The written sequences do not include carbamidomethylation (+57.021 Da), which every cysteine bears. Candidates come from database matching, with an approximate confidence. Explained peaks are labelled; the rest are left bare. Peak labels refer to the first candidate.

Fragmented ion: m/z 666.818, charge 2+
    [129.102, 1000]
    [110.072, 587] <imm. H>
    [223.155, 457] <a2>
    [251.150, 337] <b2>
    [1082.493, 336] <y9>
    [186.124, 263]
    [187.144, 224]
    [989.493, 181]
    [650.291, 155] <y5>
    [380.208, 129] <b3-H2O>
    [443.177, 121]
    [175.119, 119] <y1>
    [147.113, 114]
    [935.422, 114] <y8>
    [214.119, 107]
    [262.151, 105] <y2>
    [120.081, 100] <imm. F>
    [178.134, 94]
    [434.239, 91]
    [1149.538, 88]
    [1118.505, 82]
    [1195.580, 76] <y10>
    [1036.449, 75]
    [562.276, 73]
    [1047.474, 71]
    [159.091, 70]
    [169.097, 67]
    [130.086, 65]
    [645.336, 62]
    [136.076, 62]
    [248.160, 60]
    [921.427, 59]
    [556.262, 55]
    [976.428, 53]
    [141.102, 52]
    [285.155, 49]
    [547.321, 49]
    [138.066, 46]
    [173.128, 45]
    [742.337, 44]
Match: HLFAVDCVESR (firm)
Calculated monoisotopic mass: 1331.6292 Da; Intensity explained: 42%; Bond coverage: 6 of 10; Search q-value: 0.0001; Organism: Neurospora crassa; Precursor neutral mass: 1331.621 Da; Residues whose order the peaks leave open: A4-D6, C7-E9

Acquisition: Organism(s): Neurospora crassa. Sample details: strain: FGSC 2489; genotype: wild type; medium: Vogel's salts, pre-grown on 2% sucrose; treatment: glucomannodextrins; dose: 2 mM; time: 2 minute. Digest: trypsin. The instrument used was Q Exactive.